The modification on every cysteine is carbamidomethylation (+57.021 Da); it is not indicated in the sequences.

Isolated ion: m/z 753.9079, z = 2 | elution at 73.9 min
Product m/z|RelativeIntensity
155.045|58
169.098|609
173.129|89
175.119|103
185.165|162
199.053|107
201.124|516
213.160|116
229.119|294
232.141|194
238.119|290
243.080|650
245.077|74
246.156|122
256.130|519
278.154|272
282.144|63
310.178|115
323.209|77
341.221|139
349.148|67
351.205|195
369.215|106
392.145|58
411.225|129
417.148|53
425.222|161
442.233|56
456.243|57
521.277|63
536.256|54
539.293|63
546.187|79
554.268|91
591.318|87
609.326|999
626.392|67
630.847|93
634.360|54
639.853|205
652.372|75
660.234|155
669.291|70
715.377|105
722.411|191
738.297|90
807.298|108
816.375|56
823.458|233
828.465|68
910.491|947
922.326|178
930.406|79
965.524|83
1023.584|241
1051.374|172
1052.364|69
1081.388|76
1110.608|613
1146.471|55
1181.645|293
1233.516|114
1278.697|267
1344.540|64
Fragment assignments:
mz,ion
609.326,y5
910.491,y8
1110.608,y10
169.098,int PA
256.130,int PAS
201.124,a2
229.119,b2
1181.645,y11
238.119,int PAS-18
1278.697,y12
1023.584,y9
823.458,y7
639.853,y12^2+
722.411,y6
411.225,y3
310.178,y2
369.215,int PASI
630.847,y12-18^2+
Candidates:
1. VEPASISTLPTTYK	confident
Error: +2.3 ppm; Intensity explained: 57%; Bond coverage: 10 of 13; Source protein: Uncharacterized protein (A0A8R2C4T9); Protein positions: 67-80; Measured neutral mass: 1505.801 Da; Order not shown by the fragments: V1-E2, P10-T11, Y13-K14

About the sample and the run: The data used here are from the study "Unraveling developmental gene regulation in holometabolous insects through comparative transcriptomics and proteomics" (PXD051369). The sample was taken from Bombyx mori. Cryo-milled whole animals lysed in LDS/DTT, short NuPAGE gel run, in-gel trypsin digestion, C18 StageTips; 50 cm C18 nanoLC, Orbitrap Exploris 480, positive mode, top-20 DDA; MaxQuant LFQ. Experimental condition: material: whole animal; time: pupa, day 3 post-pupation; stage: pupa. Protein cleavage by trypsin. These are HCD spectra acquired on Orbitrap Exploris 480.